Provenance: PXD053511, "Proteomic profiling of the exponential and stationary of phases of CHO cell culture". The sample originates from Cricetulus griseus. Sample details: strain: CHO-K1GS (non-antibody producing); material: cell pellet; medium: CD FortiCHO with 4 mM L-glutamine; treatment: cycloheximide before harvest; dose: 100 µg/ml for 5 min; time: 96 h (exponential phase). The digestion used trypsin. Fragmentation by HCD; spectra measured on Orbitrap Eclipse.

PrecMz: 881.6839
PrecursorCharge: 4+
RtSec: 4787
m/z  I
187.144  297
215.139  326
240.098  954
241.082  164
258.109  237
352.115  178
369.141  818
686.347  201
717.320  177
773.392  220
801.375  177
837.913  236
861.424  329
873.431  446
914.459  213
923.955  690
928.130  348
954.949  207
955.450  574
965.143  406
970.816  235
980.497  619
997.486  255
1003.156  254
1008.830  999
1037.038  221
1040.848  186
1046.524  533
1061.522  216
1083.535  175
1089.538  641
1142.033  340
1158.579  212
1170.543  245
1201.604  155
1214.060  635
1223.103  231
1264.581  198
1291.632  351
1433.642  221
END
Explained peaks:
1061.522,y9
773.392,y13^2
837.913,y14^2 +E
873.431,y15^2 +A
923.955,y16^2 +T
980.497,y17^2 +L
1037.038,y18^2 +I
1158.579,y20^2 +NE
1223.103,y21^2 +E
1291.632,y22^2 +H
861.424,y22^3
928.130,y24^3 +SI
970.816,y25^3 +Q
1008.830,y26^3 +N
1089.538,y28^3 +EL
258.109,b2 +EQ
801.375,y7-NH3
240.098,b2-H2O
241.082,b2-NH3
369.141,b3-H2O
717.320,b12-H2O^2
187.144,internal LT-CO
215.139,internal LT
Hits:
1. EQELNQSIHENEILTAELEELDKQNQEATK	0.99
Formula: C147H239N41O59; Monoisotopic mass: 3522.6962 Da; Error: +2.9 ppm; Cleavages seen: 14 of 29; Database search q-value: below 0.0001; Order not fixed by the main ion series: E1-Q2, E3-L4, S7-I8, N11-E12, L18-L21, D22-K30